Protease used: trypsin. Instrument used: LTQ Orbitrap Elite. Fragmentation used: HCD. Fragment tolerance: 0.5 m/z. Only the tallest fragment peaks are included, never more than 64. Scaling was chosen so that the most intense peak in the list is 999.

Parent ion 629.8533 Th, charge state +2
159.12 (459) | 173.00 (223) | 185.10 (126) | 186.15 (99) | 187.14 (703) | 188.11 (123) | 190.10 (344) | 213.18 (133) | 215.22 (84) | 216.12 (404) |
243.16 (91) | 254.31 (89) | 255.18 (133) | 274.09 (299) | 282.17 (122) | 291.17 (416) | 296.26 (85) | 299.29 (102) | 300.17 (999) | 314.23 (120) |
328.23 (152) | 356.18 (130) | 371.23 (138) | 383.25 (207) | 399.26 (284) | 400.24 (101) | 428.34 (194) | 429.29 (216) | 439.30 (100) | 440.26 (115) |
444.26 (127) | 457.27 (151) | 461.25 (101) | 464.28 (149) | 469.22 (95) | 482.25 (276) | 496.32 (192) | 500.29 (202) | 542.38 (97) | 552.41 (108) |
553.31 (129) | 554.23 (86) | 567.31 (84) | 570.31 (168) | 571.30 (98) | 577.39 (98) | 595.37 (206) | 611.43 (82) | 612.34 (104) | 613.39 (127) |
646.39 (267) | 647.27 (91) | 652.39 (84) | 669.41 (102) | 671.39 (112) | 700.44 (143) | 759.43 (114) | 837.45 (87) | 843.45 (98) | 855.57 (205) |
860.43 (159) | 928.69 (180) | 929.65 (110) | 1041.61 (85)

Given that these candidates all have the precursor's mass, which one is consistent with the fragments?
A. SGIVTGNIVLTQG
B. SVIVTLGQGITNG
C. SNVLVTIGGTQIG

Selected: B, SVIVTLGQGITNG. Series b and y, matched ions: 0 for A, 12 for B and 0 for C.

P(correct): 0.99
Fragment assignments:
  300.17 b3+
  187.14 b2+
  159.12 a2+
  291.17 y3+
  190.10 y2+
  274.09 y3-NH3+
  399.26 b4+
  482.25 b5-H2O+
  646.39 y7+
  595.37 b6-H2O+
  855.57 b9+
  500.29 b5+
  860.43 y9+
  444.26 y5-NH3+
  613.39 b6+
  282.17 b3-H2O+
  759.43 y8+
  461.25 y5+
  400.24 b4+ isotope
  843.45 y9-NH3+
  647.27 y7+ isotope
  837.45 b9-H2O+
  652.39 b7-H2O+